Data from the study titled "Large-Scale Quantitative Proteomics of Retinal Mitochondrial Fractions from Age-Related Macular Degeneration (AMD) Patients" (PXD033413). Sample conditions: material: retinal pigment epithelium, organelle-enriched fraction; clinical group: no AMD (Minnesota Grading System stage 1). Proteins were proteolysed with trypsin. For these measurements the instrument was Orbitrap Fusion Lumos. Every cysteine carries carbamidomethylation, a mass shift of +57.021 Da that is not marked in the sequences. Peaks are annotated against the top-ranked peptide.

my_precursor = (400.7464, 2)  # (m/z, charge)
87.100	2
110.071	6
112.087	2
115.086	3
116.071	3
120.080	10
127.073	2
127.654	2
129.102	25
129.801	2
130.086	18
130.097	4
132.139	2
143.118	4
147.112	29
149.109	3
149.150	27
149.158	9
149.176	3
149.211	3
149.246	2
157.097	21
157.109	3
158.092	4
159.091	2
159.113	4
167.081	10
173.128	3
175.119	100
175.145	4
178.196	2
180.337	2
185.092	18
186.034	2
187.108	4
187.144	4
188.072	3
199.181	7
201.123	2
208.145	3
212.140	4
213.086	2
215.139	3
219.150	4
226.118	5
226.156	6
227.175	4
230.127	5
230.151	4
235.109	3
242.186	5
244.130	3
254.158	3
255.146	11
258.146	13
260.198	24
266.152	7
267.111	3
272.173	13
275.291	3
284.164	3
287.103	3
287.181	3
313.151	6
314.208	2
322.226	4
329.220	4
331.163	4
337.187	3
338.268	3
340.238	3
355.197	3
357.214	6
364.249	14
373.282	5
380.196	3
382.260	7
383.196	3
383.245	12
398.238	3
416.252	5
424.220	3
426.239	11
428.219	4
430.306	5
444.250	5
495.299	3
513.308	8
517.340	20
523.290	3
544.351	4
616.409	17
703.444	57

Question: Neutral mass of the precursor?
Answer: 799.478 Da, the result of (m/z minus 1.00728) times 2.

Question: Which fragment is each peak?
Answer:
y1+	147.112
y2+	260.198
y3+	373.282
y4+	430.306
y5+	517.340
y6+	616.409
y7+	703.444
b2+	185.092
b3+	284.164
b5+	428.219
y1-H2O+	129.102
y1-NH3+	130.086
b2-H2O+	167.081
b3-H2O+	266.152
b6-H2O+	523.290
a2+	157.097
internal-VSG	244.130
internal-SGL	258.146
internal-SVSG	331.163
internal-VSGL	357.214

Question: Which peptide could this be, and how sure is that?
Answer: PSVSGLLK
Conf.: near certain